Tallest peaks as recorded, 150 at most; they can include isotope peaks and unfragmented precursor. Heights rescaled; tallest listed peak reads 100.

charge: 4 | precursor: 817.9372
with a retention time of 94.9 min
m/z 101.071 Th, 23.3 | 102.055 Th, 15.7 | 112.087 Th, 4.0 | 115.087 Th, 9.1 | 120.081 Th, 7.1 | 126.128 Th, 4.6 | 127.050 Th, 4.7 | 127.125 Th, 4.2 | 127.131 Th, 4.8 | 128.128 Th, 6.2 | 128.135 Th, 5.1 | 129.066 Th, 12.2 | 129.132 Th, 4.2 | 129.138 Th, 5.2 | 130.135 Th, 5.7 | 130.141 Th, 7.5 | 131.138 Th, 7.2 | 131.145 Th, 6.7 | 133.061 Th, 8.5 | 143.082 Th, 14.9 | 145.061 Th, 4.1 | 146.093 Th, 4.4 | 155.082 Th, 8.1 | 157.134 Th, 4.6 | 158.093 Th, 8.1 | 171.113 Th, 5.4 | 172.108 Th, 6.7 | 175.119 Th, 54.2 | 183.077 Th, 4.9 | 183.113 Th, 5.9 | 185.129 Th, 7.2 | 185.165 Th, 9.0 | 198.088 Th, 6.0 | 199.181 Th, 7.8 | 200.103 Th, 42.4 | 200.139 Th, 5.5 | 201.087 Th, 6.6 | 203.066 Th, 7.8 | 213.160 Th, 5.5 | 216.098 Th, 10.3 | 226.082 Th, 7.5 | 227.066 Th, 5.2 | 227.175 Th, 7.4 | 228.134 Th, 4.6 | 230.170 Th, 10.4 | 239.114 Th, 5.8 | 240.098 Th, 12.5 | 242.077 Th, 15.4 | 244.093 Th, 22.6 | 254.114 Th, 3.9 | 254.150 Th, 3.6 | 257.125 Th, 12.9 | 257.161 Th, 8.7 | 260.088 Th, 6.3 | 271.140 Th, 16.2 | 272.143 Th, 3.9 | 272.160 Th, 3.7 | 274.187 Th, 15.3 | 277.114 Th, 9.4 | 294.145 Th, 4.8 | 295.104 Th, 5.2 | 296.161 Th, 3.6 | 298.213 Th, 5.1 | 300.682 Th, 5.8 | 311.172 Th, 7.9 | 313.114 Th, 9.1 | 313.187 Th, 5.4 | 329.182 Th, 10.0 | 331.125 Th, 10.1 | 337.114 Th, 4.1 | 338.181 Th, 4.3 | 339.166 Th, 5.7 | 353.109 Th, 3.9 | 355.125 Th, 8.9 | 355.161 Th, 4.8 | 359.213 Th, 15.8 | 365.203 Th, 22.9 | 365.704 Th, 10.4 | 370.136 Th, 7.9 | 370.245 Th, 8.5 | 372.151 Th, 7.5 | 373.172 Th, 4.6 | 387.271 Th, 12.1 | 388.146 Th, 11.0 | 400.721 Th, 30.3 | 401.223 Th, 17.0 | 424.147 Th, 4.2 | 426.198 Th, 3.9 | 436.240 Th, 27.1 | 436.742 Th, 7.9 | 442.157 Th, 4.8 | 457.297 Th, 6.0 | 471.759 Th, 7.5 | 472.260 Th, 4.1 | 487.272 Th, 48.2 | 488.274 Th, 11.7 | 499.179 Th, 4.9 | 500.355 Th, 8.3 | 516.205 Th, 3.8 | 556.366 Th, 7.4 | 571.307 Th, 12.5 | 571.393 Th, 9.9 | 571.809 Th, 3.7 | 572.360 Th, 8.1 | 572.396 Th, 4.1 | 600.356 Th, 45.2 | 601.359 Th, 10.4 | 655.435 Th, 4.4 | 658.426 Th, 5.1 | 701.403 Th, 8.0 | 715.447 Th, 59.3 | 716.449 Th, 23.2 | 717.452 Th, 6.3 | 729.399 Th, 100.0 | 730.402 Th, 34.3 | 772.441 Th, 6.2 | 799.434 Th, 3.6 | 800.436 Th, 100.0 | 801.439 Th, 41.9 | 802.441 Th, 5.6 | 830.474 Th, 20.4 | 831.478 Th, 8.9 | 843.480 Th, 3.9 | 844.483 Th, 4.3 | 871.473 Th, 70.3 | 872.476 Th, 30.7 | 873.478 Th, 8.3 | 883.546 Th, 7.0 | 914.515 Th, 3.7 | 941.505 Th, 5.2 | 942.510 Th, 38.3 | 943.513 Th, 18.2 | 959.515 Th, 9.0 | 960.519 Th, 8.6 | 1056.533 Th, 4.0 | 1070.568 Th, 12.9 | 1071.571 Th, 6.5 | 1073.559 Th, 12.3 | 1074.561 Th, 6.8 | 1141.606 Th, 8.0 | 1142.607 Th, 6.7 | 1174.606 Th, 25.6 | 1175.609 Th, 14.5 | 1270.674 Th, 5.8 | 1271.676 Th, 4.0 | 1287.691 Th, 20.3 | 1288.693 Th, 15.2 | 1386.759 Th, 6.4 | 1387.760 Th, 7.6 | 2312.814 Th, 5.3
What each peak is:
- 175.119: y(1)+ +R
- 274.187: y(2)+ +V
- 387.271: y(3)+ +L
- 500.355: y(4)+ +L
- 571.393: y(5)+ +A
- 658.426: y(6)+ +S
- 715.447: y(7)+ +G
- 830.474: y(8)+ +D
- 959.515: y(9)+ +E
- 1073.559: y(10)+ +N
- 1174.606: y(11)+ +T
- 1287.691: y(12)+ +L
- 1386.759: y(13)+ +V
- 1270.674: y(25)++
- 359.213: b(1)+ +(tmt)-E
- 487.272: b(2)+ +Q
- 600.356: b(3)+ +L
- 729.399: b(4)+ +E
- 800.436: b(5)+ +A
- 871.473: b(6)+ +A
- 942.510: b(7)+ +A
- 1070.568: b(8)+ +Q
- 1141.606: b(9)+ +A
- 158.093: y(1)-NH3+
- 257.161: y(2)-NH3+
- 370.245: y(3)-NH3+
- 941.505: y(9)-H2O+
- 1056.533: y(10)-NH3+
- 572.360: a(3)+
- 701.403: a(4)+
- 772.441: a(5)+
- 843.480: a(6)+
- 914.515: a(7)+
- 115.087: internal AA-CO
- 127.050: internal GS-H2O
- 143.082: internal AA
- 145.061: internal GS
- 157.134: internal AL-CO
- 171.113: internal LG
- 172.108: internal AQ-CO
- 183.077: internal EA-H2O
- 185.129: internal AL
- 185.165: internal VL-CO
- 198.088: internal TN-H2O
- 199.181: internal LL-CO
- 200.103: internal AQ
- 200.139: internal QV-CO
- 201.087: internal EA
- 203.066: internal SD
- 213.160: internal VL
- 216.098: internal TN
- 227.175: internal LL
- 228.134: internal QV
- 242.077: internal GSD-H2O
- 244.093: internal DQ
- 254.150: internal SAL-H2O
- 257.125: internal QQ
- 260.088: internal GSD
- 271.140: internal AAQ
- 272.160: internal SAL
- 298.213: internal ALL
- 311.172: internal LTN-H2O
- 313.114: internal SDQ-H2O
- 313.187: internal QAL
- 329.182: internal LTN
- 331.125: internal SDQ
- 372.151: internal DQQ
- 373.172: internal LGSD
- 388.146: internal GSDQ
- 101.071: imm Q
- 102.055: imm E
- 112.087: imm R-NH3
- 230.170: cleaved tag
- 126.128: reporter ion
- 127.125: reporter ion
- 127.131: reporter ion
- 128.128: reporter ion
- 128.135: reporter ion
- 129.132: reporter ion
- 129.138: reporter ion
- 130.135: reporter ion
- 130.141: reporter ion
- 131.138: reporter ion
- 131.145: reporter ion
- 272.143: internal AAQ iso1
- 488.274: b(2)+ iso1
- 572.396: y(5)+ iso1
- 601.359: b(3)+ iso1
- 716.449: y(7)+ iso1
- 717.452: y(7)+ iso2
- 730.402: b(4)+ iso1
- 801.439: b(5)+ iso1
- 802.441: b(5)+ iso2
- 831.478: y(8)+ iso1
- 872.476: b(6)+ iso1
- 873.478: b(6)+ iso2
- 943.513: b(7)+ iso1
- 960.519: y(9)+ iso1
- 1071.571: b(8)+ iso1
- 1074.561: y(10)+ iso1
- 1142.607: b(9)+ iso1
- 1175.609: y(11)+ iso1
- 1288.693: y(12)+ iso1
- 1387.760: y(13)+ iso1
Candidate sequences:
1. (tmt)-EQLEAAAQALLGSDQQVLTNEDGSALLVR (confident)
Mods: a TMT 6/10/11-plex tag on the N-terminus | Calculated monoisotopic mass: 3267.7150 Da | Precursor error: +1.4 ppm | Matched intensity: 81% | Bond coverage: 22 of 28 | Precursor neutral mass: 3267.720 Da

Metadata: The sample analysed here came from Drosophila melanogaster. The sample: material: whole embryos; time: 3-5 h after egg laying (post-MZT); extract: iPOND streptavidin pull-down of EdU-labelled nascent chromatin; multiplexed conditions: EdU pulse and thymidine chase replicates. The protease used was trypsin. Which fragmentation method? HCD.